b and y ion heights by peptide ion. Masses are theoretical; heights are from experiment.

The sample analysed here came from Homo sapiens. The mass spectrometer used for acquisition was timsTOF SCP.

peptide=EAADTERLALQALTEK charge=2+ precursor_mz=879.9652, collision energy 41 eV
276.155|7231 y2
377.203|9999 y3
490.287|7690 y4
561.324|4538 y5
689.383|846 y6
873.504|7616 y8
986.588|8232 y9
1070.548|1538 b10
1198.606|692 b11

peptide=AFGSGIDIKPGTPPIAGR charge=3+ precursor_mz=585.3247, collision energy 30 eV
257.161|6572 y5 2+
276.134|5449 b3
305.687|6855 y6 2+
356.211|3933 y7 2+
416.262|5956 y4
420.188|5620 b5
433.248|4438 y9 2+
497.296|5395 y10 2+
513.314|8988 y5
533.272|3596 b6
553.838|9999 y11 2+
610.367|6742 y6
611.351|5449 y12 2+
648.299|2810 b7
667.893|5283 y13 2+
696.404|9267 y14 2+
711.415|3989 y7
739.920|6908 y15 2+
761.383|618 b8
768.431|5673 y16 2+
768.436|7865 y8
841.965|5732 y17 2+
865.489|3259 y9
889.478|1966 b9
993.584|2978 y10
1106.668|3484 y11
1144.600|2079 b12

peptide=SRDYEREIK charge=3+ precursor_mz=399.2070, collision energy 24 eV
359.167|4868 b3
389.239|3193 y3
404.191|5654 b6 2+
419.227|5707 y6 2+
468.712|9999 b7 2+
476.740|6020 y7 2+
522.231|4711 b4
525.254|5234 b8 2+
651.273|1832 b5

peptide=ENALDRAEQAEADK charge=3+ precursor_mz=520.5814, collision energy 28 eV
244.093|1999 b2
262.140|1848 y2
315.130|1448 b3
333.177|2095 y3
385.693|2571 b7 2+
450.215|1562 b8 2+
462.219|800 y4
509.252|3581 y9 2+
514.244|2209 b9 2+
533.257|3486 y5
549.762|1658 b10 2+
566.765|9999 y10 2+
623.307|7826 y11 2+
658.826|6420 y12 2+
661.315|2019 y6
699.342|1600 b6
715.847|3942 y13 2+
790.358|1600 y7
861.395|3010 y8
899.422|438 b8

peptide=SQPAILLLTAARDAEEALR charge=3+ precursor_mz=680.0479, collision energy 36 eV
216.098|4506 b2
359.240|4719 y3
480.249|6620 y8 2+
488.283|3239 y4
551.286|2676 y10 2+
601.810|6127 y11 2+
658.352|8451 y12 2+
688.362|3169 y6
714.894|9506 y13 2+
771.436|9999 y14 2+
803.389|3449 y7
827.978|5424 y15 2+
863.497|6972 y16 2+
912.023|8593 y17 2+

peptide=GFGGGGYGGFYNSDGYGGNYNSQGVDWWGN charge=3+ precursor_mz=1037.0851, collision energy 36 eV
376.162|8682 y3
562.241|7690 y4
596.246|8574 b7
677.268|4945 y5
857.358|6921 b10
1020.421|4726 b11
1048.448|5934 y9
1393.544|9999 b15